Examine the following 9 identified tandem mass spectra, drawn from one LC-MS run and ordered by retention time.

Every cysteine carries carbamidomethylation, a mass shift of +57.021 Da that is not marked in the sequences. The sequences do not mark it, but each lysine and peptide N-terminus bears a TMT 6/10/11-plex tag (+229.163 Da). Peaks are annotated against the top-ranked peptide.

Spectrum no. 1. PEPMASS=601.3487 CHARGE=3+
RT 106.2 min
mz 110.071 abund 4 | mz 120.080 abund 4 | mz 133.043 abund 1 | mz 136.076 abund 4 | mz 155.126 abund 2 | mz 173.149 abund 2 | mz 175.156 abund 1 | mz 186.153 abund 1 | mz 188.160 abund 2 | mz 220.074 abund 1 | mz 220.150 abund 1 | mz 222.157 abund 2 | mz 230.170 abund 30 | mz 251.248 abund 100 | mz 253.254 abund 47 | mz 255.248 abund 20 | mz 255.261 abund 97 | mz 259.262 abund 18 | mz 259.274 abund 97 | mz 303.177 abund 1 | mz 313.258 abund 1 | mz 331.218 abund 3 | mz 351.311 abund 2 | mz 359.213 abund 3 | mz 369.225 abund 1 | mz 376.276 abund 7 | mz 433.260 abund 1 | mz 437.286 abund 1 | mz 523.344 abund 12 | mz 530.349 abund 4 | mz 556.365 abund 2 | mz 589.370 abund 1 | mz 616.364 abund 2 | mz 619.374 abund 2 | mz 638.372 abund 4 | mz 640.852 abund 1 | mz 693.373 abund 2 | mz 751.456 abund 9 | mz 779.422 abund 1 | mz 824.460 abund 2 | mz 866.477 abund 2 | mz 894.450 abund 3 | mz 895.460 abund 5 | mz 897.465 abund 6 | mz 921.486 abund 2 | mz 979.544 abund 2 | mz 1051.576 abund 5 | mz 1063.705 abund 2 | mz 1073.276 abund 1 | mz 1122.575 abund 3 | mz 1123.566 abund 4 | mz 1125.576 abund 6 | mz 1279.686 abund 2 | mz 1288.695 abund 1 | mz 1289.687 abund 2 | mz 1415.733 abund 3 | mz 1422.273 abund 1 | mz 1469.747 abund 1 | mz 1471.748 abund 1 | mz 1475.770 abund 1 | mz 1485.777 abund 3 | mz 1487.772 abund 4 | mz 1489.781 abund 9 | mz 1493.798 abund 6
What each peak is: 376.28 -> y1 +K | 523.34 -> y2 +F | 638.37 -> y3 +D | 751.46 -> y4 +L | 866.48 -> y5 +D | 359.21 -> b1 +E | 1051.58 -> b5 | 1279.69 -> b7 +LD | 331.22 -> a1 | 120.08 -> imm F | 136.08 -> imm Y | 230.17 -> cleaved tag
Likeliest peptide: EGKYDLDFK (prob. 90%)
Formula: C75[13C]12H135N14[15N]3O23
Bonds covered: 6 of 8

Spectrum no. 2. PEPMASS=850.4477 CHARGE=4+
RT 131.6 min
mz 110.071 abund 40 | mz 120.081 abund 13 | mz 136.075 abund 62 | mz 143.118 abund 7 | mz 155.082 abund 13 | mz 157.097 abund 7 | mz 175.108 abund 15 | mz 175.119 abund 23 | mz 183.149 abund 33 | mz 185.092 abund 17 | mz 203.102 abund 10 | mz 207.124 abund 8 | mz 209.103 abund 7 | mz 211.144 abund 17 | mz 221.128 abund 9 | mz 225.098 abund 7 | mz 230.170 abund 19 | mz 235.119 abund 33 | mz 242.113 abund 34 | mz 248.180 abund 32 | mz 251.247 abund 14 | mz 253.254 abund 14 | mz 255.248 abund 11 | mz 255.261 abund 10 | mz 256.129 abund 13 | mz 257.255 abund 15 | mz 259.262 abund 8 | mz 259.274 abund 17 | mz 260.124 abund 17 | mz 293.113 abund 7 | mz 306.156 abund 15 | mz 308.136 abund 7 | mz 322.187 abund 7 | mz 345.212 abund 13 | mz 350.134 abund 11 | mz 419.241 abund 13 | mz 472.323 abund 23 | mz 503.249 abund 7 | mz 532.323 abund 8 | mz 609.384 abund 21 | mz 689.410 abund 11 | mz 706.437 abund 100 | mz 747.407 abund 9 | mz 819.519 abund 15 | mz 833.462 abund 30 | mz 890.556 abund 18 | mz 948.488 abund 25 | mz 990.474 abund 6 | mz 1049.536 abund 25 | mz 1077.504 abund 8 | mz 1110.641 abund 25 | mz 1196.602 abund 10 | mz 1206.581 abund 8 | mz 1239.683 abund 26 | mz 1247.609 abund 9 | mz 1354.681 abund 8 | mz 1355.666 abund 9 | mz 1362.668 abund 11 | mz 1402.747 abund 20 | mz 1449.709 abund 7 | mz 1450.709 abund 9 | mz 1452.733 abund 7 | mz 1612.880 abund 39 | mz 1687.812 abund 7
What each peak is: 175.12 -> y1 +R | 472.32 -> y4 +AIL | 609.38 -> y5 +H | 706.44 -> y6 +P | 819.52 -> y7 +L | 890.56 -> y8 +A | 1110.64 -> y10 +GY | 1239.68 -> y11 +E | 1402.75 -> y12 +Y | 1612.88 -> y14 +PI | 1206.58 -> b10 | 1362.67 -> b12 +GV | 1449.71 -> b13 +S | 1687.81 -> b15 +HT | 689.41 -> y6-17 | 157.10 -> internal GV | 183.15 -> internal PI-28 | 207.12 -> internal PH-28 | 209.10 -> internal HA | 211.14 -> internal PI | 225.10 -> internal SH | 235.12 -> internal PH | 293.11 -> internal YE | 306.16 -> internal PHA | 322.19 -> internal HAI | 350.13 -> internal YEG | 419.24 -> internal ALPH | 503.25 -> internal PIYE | 532.32 -> internal PHAIL | 110.07 -> imm H | 136.08 -> imm Y | 230.17 -> cleaved tag | 1450.71 -> b13+i
Likeliest peptide: TTGIVMDSGDGVSHTVPIYEGYALPHAILR (prob. 90%)
Formula: C149[13C]4H241N38[15N]O46S
Bonds covered: 14 of 29

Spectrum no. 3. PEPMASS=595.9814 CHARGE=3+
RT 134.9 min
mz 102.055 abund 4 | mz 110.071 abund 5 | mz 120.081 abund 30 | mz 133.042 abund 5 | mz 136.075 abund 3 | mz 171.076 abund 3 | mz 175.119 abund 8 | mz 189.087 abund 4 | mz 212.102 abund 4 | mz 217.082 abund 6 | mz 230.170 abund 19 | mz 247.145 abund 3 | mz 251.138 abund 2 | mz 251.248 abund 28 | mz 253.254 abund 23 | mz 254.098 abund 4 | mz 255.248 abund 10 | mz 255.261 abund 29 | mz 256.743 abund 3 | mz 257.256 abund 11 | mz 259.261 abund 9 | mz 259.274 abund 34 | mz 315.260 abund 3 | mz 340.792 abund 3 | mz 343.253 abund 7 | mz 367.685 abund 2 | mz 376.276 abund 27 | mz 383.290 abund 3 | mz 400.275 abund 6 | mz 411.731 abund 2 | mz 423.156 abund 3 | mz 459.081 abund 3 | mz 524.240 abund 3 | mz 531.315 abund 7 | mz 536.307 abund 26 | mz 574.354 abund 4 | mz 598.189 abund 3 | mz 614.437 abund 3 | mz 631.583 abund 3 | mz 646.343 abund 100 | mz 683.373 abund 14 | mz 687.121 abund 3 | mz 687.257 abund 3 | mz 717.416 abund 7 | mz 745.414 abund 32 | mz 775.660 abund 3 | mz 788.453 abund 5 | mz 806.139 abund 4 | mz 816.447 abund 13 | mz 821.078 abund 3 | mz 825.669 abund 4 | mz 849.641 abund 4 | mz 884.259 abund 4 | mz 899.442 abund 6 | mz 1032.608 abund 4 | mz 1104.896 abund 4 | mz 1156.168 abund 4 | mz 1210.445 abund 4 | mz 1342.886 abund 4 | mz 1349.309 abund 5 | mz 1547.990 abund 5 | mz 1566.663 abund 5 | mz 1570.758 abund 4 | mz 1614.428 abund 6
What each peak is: 376.28 -> y1 +K | 536.31 -> y2 +C | 683.37 -> y3 +F | 899.44 -> y5 +SE | 343.25 -> b1 +I | 400.28 -> b2 +G | 531.32 -> b3 +M | 646.34 -> b4 +D | 745.41 -> b5 +V | 816.45 -> b6 +A | 315.26 -> a1 | 717.42 -> a5 | 788.45 -> a6 | 189.09 -> internal SE-28 | 217.08 -> internal SE | 102.06 -> imm E | 120.08 -> imm F | 133.04 -> imm C(cam) | 230.17 -> cleaved tag
Likeliest peptide: IGMDVAASEFCK (prob. 99%)
Formula: C72[13C]8H130N16[15N]2O23S2
Bonds covered: 10 of 11

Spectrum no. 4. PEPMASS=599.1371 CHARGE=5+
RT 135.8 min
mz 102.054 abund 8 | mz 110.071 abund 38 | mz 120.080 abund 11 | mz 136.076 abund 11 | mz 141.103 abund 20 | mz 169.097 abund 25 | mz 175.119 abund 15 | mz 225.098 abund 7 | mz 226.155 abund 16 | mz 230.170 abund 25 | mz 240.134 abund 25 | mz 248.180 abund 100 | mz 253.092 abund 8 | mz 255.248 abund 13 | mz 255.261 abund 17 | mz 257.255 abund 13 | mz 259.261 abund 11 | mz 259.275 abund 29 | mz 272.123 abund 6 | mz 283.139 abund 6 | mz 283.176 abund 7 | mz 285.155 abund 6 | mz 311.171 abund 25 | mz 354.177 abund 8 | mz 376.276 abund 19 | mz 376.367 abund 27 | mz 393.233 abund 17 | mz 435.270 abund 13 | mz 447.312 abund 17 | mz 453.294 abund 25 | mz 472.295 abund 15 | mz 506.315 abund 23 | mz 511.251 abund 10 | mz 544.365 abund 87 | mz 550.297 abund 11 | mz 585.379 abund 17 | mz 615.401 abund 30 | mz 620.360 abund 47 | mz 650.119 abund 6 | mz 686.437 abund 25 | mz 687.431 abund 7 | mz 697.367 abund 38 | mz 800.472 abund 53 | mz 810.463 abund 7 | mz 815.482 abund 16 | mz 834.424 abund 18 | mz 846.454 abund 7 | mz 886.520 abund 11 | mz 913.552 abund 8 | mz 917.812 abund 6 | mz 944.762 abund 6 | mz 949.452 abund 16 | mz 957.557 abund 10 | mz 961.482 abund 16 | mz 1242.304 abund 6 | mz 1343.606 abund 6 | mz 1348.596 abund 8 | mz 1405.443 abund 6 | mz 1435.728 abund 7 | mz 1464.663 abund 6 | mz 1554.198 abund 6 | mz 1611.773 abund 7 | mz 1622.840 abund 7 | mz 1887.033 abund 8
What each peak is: 376.28 -> y1 +K | 447.31 -> y2 +A | 544.37 -> y3 +P | 615.40 -> y4 +A | 815.48 -> y6 +EA | 886.52 -> y7 +A | 957.56 -> y8 +A | 472.30 -> b2 +EL | 585.38 -> b3 +I | 686.44 -> b4 +T | 800.47 -> b5 +N | 913.55 -> b6 +I | 1887.03 -> y21-18 | 240.13 -> internal AAP | 272.12 -> internal AAE | 283.14 -> internal PAGG | 285.16 -> internal GVGA | 311.17 -> internal AAPA | 354.18 -> internal PAGGA | 511.25 -> internal PAAAAE | 102.05 -> imm E | 230.17 -> cleaved tag
Likeliest peptide: ELITNISSGVGAAPAGGAPAAAAEAAPAK (prob. 90%)
Formula: C125[13C]8H221N33[15N]2O42
Bonds covered: 12 of 28

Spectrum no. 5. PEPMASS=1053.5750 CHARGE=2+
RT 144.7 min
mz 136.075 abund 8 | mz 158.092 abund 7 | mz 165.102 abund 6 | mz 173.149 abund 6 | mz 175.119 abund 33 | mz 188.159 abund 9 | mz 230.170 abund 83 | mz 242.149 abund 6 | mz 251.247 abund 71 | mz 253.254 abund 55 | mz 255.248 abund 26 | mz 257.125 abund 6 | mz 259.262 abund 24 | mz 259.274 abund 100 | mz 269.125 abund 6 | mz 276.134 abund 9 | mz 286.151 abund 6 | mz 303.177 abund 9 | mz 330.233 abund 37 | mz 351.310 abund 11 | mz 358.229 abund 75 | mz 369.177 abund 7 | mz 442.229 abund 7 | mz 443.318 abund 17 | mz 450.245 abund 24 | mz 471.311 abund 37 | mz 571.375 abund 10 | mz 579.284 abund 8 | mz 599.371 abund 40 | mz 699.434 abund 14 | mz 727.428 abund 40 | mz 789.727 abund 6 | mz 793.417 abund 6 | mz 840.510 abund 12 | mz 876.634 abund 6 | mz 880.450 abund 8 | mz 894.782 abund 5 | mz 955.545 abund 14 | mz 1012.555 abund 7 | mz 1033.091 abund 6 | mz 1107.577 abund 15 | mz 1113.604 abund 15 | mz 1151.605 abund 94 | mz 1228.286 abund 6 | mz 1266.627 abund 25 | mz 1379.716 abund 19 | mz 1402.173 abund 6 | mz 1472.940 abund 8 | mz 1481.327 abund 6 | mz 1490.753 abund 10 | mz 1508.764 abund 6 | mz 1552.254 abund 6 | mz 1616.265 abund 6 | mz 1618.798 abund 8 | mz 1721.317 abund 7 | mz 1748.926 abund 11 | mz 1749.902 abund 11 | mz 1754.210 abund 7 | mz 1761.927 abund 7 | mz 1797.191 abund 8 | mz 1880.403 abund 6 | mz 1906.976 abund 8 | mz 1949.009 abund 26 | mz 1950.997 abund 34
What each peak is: 175.12 -> y1 +R | 303.18 -> y2 +Q | 450.25 -> y3 +F | 579.28 -> y4 +E | 793.42 -> y6 +TI | 880.45 -> y7 +S | 1151.61 -> y10 +GTL | 1266.63 -> y11 +D | 1379.72 -> y12 +I | 1748.93 -> y15 +LQQ | 358.23 -> b1 +Q | 471.31 -> b2 +L | 599.37 -> b3 +Q | 727.43 -> b4 +Q | 840.51 -> b5 +I | 955.55 -> b6 +D | 1012.56 -> b7 +G | 1113.60 -> b8 +T | 158.09 -> y1-17 | 286.15 -> y2-17 | 1490.75 -> y13-17 | 1618.80 -> y14-17 | 330.23 -> a1 | 443.32 -> a2 | 571.38 -> a3 | 699.43 -> a4 | 242.15 -> internal LQ | 257.13 -> internal QQ | 276.13 -> internal FQ | 230.17 -> cleaved tag
Likeliest peptide: QLQQIDGTLSTIEFQR (prob. 99%)
Formula: C89[13C]4H153N24[15N]O30
Bonds covered: 14 of 15

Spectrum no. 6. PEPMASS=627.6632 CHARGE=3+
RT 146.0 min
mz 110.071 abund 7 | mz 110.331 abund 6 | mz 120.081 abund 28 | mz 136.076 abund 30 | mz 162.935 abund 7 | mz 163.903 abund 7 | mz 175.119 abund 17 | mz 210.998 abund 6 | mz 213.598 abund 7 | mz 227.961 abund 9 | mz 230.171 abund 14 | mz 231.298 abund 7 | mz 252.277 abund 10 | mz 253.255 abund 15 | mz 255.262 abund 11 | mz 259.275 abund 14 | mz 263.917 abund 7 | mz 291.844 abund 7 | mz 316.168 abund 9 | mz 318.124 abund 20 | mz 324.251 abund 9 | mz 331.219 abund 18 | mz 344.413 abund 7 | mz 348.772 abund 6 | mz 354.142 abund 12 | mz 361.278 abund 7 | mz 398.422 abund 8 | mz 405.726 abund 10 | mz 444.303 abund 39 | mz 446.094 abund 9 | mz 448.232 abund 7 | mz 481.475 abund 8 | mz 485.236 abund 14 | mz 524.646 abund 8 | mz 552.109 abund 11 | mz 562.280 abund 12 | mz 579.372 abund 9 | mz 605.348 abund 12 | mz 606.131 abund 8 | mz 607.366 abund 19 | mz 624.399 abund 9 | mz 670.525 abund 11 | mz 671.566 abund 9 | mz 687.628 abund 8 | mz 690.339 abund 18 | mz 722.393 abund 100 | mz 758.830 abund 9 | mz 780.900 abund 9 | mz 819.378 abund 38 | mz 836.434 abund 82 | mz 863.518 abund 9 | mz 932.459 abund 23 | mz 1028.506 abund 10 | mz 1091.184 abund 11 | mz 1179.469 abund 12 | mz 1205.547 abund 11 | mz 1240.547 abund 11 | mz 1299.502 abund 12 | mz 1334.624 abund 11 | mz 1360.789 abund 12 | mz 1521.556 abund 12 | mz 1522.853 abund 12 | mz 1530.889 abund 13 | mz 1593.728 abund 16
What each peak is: 175.12 -> y1 +R | 448.23 -> y3 +LC | 562.28 -> y4 +N | 690.34 -> y5 +Q | 819.38 -> y6 +E | 932.46 -> y7 +L | 331.22 -> b1 +T | 444.30 -> b2 +L | 607.37 -> b3 +Y | 722.39 -> b4 +D | 836.43 -> b5 +N | 318.12 -> y2-17 | 579.37 -> a3 | 485.24 -> internal LEQN | 136.08 -> imm Y | 230.17 -> cleaved tag
Likeliest peptide: TLYDNLLEQNLCR (prob. 99%)
Formula: C78[13C]4H134N21[15N]O26S
Bonds covered: 11 of 12

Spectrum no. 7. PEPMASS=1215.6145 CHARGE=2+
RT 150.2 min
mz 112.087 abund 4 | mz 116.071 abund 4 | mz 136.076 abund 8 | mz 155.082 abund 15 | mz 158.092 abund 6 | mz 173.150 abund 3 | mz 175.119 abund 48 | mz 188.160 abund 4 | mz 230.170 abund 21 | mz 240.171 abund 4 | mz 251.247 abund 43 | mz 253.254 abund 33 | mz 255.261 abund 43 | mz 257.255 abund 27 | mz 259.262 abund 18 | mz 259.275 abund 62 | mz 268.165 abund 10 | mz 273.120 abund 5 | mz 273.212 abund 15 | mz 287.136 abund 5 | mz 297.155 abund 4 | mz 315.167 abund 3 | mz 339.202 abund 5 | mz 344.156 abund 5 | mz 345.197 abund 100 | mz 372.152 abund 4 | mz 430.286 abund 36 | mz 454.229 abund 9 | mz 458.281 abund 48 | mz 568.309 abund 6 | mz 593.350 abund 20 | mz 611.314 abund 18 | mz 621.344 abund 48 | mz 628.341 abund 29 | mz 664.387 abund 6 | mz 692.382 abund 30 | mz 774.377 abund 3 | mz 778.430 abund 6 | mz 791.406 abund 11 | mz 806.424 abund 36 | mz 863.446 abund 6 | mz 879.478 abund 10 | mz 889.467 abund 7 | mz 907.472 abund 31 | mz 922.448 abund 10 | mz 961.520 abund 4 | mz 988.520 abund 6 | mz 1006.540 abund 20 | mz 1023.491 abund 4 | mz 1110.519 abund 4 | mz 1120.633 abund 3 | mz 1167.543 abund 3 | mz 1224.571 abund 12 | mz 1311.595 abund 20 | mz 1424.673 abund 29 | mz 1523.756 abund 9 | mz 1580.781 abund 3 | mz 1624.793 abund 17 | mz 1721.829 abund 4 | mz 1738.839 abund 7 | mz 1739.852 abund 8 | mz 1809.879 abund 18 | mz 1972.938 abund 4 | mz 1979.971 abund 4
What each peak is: 175.12 -> y1 +R | 628.34 -> y6 | 791.41 -> y7 +Y | 922.45 -> y8 +M | 1023.49 -> y9 +T | 1110.52 -> y10 +S | 1167.54 -> y11 +G | 1224.57 -> y12 +G | 1311.60 -> y13 +S | 1424.67 -> y14 +L | 1523.76 -> y15 +V | 1624.79 -> y16 +T | 1738.84 -> y17 +N | 1809.88 -> y18 +A | 1972.94 -> y19 +Y | 345.20 -> b1 +D | 458.28 -> b2 +L | 621.34 -> b3 +Y | 692.38 -> b4 +A | 806.42 -> b5 +N | 907.47 -> b6 +T | 1006.54 -> b7 +V | 158.09 -> y1-17 | 273.12 -> y2-17 | 344.16 -> y3-17 | 611.31 -> y6-17 | 774.38 -> y7-17 | 1721.83 -> y17-17 | 889.47 -> b6-18 | 988.52 -> b7-18 | 430.29 -> a2 | 593.35 -> a3 | 664.39 -> a4 | 778.43 -> a5 | 879.48 -> a6 | 155.08 -> internal PG | 268.17 -> internal PGI | 287.14 -> internal ANT | 297.16 -> internal NTV-18 | 315.17 -> internal NTV | 339.20 -> internal PGIA | 454.23 -> internal PGIAD | 112.09 -> imm R-17 | 136.08 -> imm Y | 230.17 -> cleaved tag | 1739.85 -> y17+i
Likeliest peptide: DLYANTVLSGGSTMYPGIADR (prob. 99%)
Formula: C103[13C]4H169N26[15N]O35S
Bonds covered: 16 of 20

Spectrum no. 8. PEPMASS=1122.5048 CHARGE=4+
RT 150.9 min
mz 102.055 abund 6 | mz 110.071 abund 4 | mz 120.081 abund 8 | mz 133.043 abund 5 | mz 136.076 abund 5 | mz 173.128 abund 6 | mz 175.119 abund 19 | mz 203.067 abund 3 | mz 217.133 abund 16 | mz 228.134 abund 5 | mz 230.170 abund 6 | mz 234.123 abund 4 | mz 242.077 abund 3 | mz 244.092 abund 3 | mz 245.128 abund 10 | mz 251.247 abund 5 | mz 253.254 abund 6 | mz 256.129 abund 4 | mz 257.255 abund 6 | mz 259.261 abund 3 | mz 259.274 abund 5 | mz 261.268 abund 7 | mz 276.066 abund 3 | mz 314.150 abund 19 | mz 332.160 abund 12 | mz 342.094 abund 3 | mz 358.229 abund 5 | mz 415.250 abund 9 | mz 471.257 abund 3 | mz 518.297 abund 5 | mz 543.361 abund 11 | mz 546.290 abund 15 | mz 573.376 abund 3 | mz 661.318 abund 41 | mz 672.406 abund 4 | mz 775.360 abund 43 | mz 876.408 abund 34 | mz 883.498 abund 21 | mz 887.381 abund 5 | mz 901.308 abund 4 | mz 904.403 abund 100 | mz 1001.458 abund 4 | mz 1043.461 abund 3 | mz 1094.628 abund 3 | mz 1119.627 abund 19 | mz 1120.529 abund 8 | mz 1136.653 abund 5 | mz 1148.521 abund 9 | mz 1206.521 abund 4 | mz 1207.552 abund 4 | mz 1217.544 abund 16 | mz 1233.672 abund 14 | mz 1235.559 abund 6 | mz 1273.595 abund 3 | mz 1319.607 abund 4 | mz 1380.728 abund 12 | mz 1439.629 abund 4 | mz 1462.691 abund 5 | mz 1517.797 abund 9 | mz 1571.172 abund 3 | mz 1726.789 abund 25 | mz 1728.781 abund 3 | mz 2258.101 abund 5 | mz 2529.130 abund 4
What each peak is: 175.12 -> y1 +R | 543.36 -> y5 | 672.41 -> y6 +E | 883.50 -> y8 +PN | 1136.65 -> y10 +PR | 1273.60 -> y21^2 | 1439.63 -> y24^2 +GCD | 358.23 -> b2 +GA | 415.25 -> b3 +G | 546.29 -> b4 +M | 661.32 -> b5 +D | 775.36 -> b6 +N | 904.40 -> b7 +E | 1001.46 -> b8 +P | 1148.52 -> b9 +F | 1235.56 -> b10 +S | 1462.69 -> b12 +IN | 1119.63 -> y10-17 | 1233.67 -> y11-17 | 1380.73 -> y12-17 | 1517.80 -> y13-17 | 1120.53 -> y19-17^2 | 2529.13 -> y21-17 | 887.38 -> b7-17 | 1217.54 -> b10-18 | 518.30 -> a4 | 876.41 -> a7 | 217.13 -> internal PF-28 | 228.13 -> internal IN | 244.09 -> internal NE | 245.13 -> internal PF | 276.07 -> internal CD | 314.15 -> internal PFS-18 | 332.16 -> internal PFS | 102.06 -> imm E | 110.07 -> imm H | 120.08 -> imm F | 133.04 -> imm C(cam) | 230.17 -> cleaved tag
Likeliest peptide: GAGMDNEPFSINFGCDCENETCAFHFNPRPNEGVVIR (prob. 90%)
Formula: C188[13C]4H285N54[15N]O62S4
Bonds covered: 17 of 36

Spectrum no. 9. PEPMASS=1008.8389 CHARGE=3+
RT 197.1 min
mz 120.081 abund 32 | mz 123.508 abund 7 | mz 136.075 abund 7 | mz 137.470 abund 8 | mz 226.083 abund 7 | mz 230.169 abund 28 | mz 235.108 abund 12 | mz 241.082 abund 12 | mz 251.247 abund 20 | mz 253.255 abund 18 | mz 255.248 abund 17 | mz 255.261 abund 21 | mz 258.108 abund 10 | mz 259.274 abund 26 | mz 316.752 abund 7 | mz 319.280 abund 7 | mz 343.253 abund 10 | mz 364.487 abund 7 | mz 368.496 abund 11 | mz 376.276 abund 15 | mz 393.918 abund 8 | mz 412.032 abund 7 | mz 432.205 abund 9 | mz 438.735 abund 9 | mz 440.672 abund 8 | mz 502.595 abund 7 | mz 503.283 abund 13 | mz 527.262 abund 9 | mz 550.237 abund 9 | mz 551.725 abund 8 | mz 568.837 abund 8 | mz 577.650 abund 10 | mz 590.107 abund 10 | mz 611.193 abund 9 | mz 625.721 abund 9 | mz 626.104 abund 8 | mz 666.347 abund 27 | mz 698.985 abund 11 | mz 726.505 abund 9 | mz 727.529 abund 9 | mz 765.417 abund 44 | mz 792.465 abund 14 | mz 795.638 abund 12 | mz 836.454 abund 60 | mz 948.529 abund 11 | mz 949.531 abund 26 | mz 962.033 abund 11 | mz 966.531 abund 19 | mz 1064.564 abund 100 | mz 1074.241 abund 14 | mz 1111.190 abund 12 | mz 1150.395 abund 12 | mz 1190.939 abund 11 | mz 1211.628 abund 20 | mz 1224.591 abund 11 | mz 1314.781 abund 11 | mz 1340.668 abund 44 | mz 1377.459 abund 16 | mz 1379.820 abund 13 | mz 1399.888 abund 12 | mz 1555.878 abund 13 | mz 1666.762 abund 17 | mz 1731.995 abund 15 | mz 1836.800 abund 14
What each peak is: 376.28 -> y1 +K | 792.47 -> y5 | 966.53 -> y7 +SS | 343.25 -> b1 +L | 503.28 -> b2 +C | 666.35 -> b3 +Y | 765.42 -> b4 +V | 836.45 -> b5 +A | 949.53 -> b6 +L | 1064.56 -> b7 +D | 1211.63 -> b8 +F | 1340.67 -> b9 +E | 948.53 -> y7-18 | 258.11 -> internal EQ | 120.08 -> imm F | 136.08 -> imm Y | 230.17 -> cleaved tag
Likeliest peptide: LCYVALDFEQEMSTAASSSSLEK (prob. 99%)
Formula: C125[13C]8H212N28[15N]2O45S2
Bonds covered: 12 of 22

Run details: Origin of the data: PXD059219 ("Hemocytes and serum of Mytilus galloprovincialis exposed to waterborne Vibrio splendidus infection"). The sample was taken from Mytilus galloprovincialis. Digest: trypsin. These spectra were measured on LTQ Orbitrap Elite.